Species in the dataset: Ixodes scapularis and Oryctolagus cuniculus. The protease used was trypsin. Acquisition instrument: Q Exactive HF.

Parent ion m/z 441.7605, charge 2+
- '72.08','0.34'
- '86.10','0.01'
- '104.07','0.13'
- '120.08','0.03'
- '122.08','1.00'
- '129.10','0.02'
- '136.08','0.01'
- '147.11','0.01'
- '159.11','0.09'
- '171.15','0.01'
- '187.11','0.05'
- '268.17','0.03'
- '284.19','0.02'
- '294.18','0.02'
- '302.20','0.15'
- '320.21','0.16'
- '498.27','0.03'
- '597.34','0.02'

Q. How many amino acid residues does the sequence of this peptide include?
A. Peptide length = 8 residues.

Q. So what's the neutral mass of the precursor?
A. Evaluating 2 × (m/z − 1.00728) gives 881.506 Da.

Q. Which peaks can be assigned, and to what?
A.
72.08  V immonium
159.11  a2
187.11  b2
268.17  b3-H2O
120.08  F immonium
498.27  y4
597.34  y5
294.18  y2
129.10  y1-H2O
147.11  y1

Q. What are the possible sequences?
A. VSVVGFFK
Conf.: 0.99

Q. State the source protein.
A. Protein disulfide-isomerase (8037869, B7Q9F1, Ixodes scapularis), residues 153 to 160.

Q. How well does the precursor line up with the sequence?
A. The deviation from the calculated m/z of 441.7578 is +6.1 ppm.

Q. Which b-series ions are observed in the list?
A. b2.